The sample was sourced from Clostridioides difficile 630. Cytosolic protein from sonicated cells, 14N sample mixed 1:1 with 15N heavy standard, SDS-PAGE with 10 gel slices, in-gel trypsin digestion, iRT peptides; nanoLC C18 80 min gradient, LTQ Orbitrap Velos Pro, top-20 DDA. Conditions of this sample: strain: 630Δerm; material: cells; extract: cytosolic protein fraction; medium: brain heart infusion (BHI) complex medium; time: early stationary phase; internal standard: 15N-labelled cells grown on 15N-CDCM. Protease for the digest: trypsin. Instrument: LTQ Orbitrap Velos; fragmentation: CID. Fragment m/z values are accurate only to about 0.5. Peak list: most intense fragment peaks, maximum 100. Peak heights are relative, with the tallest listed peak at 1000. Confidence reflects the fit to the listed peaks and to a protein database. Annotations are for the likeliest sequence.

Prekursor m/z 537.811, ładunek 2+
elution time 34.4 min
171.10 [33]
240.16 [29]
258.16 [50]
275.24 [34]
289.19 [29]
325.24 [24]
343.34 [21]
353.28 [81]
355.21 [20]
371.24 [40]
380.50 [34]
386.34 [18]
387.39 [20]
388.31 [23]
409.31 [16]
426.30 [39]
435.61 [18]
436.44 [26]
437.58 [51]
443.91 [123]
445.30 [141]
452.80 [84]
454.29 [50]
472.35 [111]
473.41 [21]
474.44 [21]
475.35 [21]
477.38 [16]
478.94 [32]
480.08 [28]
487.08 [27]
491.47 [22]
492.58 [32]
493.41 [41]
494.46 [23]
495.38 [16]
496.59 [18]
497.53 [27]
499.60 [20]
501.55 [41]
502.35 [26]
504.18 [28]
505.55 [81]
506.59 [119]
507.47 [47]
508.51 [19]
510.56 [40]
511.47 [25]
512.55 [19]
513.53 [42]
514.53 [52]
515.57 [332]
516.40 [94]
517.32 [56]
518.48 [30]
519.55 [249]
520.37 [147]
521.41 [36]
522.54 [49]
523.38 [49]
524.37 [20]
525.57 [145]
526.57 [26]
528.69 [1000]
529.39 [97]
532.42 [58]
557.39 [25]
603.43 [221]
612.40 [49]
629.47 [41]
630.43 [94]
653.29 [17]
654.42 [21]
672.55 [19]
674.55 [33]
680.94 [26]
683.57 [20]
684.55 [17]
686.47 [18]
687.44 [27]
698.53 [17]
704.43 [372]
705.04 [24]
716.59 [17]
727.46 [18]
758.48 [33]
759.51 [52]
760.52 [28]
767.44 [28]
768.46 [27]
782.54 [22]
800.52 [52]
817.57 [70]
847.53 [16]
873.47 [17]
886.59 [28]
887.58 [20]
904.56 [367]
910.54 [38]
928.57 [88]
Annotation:
275.24: y2
388.31: y3
445.30: y4
532.42: y5
603.43: y6
704.43: y7
817.57: y8
904.56: y9
452.80: y9++
171.10: b2
472.35: b5
630.43: b7
928.57: b10
886.59: y9-H2O
443.91: y9-H2O++
240.16: b3-H2O
353.28: b4-H2O
454.29: b5-H2O
612.40: b7-H2O
782.54: b9-H2O
910.54: b10-H2O
343.34: a4
528.69: precursor-H2O++
473.41: b5 isotope
Proposed sequence: AVSLTASGIQK
Assignment confidence: 99%
Mods: none
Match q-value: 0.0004
Measured neutral mass: 1073.607 Da
Stretches of unproven order: A1-V2